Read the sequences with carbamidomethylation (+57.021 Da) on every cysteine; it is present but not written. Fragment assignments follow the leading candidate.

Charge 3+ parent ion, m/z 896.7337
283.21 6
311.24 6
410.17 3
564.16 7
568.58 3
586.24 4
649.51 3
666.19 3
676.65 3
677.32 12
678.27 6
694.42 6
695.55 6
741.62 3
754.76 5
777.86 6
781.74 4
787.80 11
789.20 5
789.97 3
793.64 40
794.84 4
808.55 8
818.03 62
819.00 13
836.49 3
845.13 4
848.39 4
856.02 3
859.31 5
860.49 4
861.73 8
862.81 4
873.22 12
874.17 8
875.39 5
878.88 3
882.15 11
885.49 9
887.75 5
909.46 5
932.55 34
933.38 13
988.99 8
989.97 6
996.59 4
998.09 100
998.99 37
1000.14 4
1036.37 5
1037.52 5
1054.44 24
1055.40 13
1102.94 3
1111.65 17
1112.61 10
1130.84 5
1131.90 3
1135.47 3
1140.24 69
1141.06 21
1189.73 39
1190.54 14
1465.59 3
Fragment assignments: {"y17++": 998.09, "y20++": 1140.24, "y14++": 818.03, "y21+++": 793.64, "y21++": 1189.73, "y16++": 932.55, "b9 or y18++": 1054.44, "y19++": 1111.65, "y15-H2O++ or y15-NH3++": 873.22, "b6-NH3": 677.32, "y21-NH3+++ or y21-H2O+++": 787.80, "y15++": 882.15, "b5-NH3": 564.16, "b6-NH3 isotope": 678.27, "b6": 694.42, "b2": 311.24, "a2": 283.21, "b8-NH3": 909.46, "b9-NH3": 1037.52, "b3": 410.17, "y9": 1135.47}
Top candidate: FYVGNIMTQPGETDGYTQCDHVR
Confidence: 90%
Monoisotopic mass: 2687.1744 Da
Backbone bonds with an ion: 8 of 22
Order not fixed by the main ion series: F1-Y2, N5-I6, P10-D14, G15-R23

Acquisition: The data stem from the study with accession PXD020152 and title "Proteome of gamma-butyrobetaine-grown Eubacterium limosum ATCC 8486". Sampled organism(s): Eubacterium limosum. For digestion, trypsin was used. Source instrument: Orbitrap Fusion. The fragment scans are low resolution (about ±0.5 m/z).